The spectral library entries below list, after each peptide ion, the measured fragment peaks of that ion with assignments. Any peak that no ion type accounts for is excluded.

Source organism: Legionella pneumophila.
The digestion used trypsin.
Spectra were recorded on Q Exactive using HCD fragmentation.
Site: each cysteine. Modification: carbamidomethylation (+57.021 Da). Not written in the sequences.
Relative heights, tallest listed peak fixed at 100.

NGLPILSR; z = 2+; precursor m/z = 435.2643
144.077	6	a2
172.072	32	b2
173.128	1	int LS-CO
175.119	6	y1
183.149	6	int LP-CO
201.124	1	int LS
211.144	5	int LP
257.161	2	a3
262.151	2	y2
267.145	5	b3-H2O
268.129	9	b3-NH3
285.156	27	b3
293.189	12	y5^2
324.228	2	int LPI
358.209	2	y3-NH3
375.235	7	y3
488.319	5	y4
567.361	2	y5-H2O
568.345	3	y5-NH3
585.372	100	y5
698.456	2	y6
755.476	2	y7
Match confidence: 99%

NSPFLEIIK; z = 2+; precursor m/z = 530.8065
102.055	9	imm(E)
120.081	74	imm(F)
129.102	30	y1-H2O
130.086	22	y1-NH3
147.113	37	y1
174.087	100	a2
185.056	4	b2-NH3
202.082	52	b2
260.197	19	y2
281.124	13	b3-H2O
282.108	5	b3-NH3
299.134	18	b3
356.218	12	int LEI
358.212	12	int PFL
373.281	12	y3
390.202	8	int FLE
430.268	62	y7^2
487.255	47	int PFLE
502.324	14	y4
503.287	4	int FLEI
600.339	43	int PFLEI
615.408	46	y5
713.422	10	int PFLEII
762.476	63	y6
859.529	84	y7
Match confidence: 99%

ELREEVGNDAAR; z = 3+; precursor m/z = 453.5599
102.055	34	a1
112.087	3	imm(R-NH3)
158.093	9	y1-NH3
172.072	11	int GN
175.119	49	y1
215.139	13	a2
225.124	3	b2-H2O
229.130	4	y2-NH3
230.077	3	int ND
246.156	38	y2
287.098	3	int GND
300.167	3	y3-NH3
301.114	3	int NDA
317.193	60	y3
381.224	9	b3-H2O
399.235	3	b3
415.194	3	y4-NH3
432.220	63	y4
510.268	44	b4-H2O
528.278	10	b4
529.237	14	y5-NH3
546.263	50	y5
550.261	4	y10-NH3^2
586.258	62	y6-NH3
603.285	100	y6
615.315	4	y11^2
629.326	13	a5
639.310	99	b5-H2O
657.321	65	b5
685.327	3	y7-NH3
702.353	8	y7
728.395	4	a6
738.380	13	b6-H2O
756.390	9	b6
795.398	13	b7-H2O
813.411	16	b7
Match confidence: 99%